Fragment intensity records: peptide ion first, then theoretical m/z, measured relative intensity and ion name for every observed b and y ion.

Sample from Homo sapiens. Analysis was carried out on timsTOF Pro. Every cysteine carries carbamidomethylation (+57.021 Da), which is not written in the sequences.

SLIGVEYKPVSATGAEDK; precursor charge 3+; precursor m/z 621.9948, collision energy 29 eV
1102.57(6) y11, 974.48(48) y10, 888.97(30) y17²⁺, 877.43(19) y9
832.43(34) y16²⁺, 778.36(16) y8, 775.89(100) y15²⁺, 762.40(19) b7
747.38(31) y14²⁺, 697.84(22) y13²⁺, 691.33(53) y7, 633.32(13) y12²⁺
620.29(7) y6, 587.33(36) b11²⁺, 551.79(6) y11²⁺, 519.24(31) y5
462.22(30) y4, 391.18(9) y3, 371.23(49) b4, 314.21(24) b3
310.65(51) y6²⁺, 262.14(59) y2

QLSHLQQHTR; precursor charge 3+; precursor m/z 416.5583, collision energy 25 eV
782.43(42) y6, 669.34(96) y5, 579.32(27) b5, 560.30(83) y9²⁺
541.28(42) y4, 460.25(31) y7²⁺, 413.23(39) y3, 391.72(76) y6²⁺
354.20(100) b6²⁺, 276.17(48) y2

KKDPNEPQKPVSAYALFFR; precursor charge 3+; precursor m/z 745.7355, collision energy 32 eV
1170.63(32) y10, 1065.57(54) b9, 1054.05(50) y18²⁺, 990.00(41) y17²⁺
974.51(24) y8, 937.47(40) b8, 932.49(64) y16²⁺, 816.44(33) y6
712.36(26) b6, 710.38(63) b13²⁺, 631.35(53) b11²⁺, 585.82(44) y10²⁺
581.81(100) b10²⁺, 469.28(35) b4, 372.22(40) b3, 257.20(40) b2

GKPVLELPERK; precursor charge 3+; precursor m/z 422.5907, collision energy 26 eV
983.59(5) y8, 884.52(22) y7, 771.44(24) y6, 642.39(34) y5
624.37(26) b6, 529.31(100) y4, 495.33(28) b5, 482.28(38) b9²⁺
432.26(25) y3, 382.24(32) b4, 303.21(39) y2, 265.16(47) y4²⁺